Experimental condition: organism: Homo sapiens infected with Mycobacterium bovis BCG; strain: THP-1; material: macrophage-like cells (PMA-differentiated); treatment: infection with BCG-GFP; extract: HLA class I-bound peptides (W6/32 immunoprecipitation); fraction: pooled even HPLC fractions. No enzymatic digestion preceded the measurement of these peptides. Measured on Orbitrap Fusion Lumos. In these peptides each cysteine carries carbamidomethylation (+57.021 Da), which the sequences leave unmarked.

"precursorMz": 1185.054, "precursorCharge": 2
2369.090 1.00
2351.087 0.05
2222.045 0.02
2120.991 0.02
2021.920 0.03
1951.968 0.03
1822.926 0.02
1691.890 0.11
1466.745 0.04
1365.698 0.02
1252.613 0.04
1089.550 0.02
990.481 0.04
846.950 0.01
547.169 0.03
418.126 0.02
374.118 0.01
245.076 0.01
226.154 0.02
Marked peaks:
- y9+, 990.48
- y10+ +V, 1089.55
- y11+ +Y, 1252.61
- y12+ +L, 1365.70
- y13+ +T, 1466.75
- y15+ +PK, 1691.89
- y16+ +M, 1822.93
- y17+ +E, 1951.97
- b3+ +[Acetyl]-MED, 418.13
- b4+ +E, 547.17
- b17+, 2021.92
- b18+ +V, 2120.99
- b19+ +T, 2222.05
- precursor+, 2369.09
- int. EDE, 374.12
Top hit: [Acetyl]-MEDEMPKTLYVGNLSRDVTE
ID confidence: high
Close rivals: none
Modified residues: acetylation on the N-terminus
Monoisotopic mass: 2368.0927 Da
Intensity explained: 94%
Protein match: Cytotoxic granule associated RNA binding protein TIA1 (TIA1, P31483)
Neutral mass: 2368.093 Da
Order taken from the database: M1-D3, P6-K7, G12-D17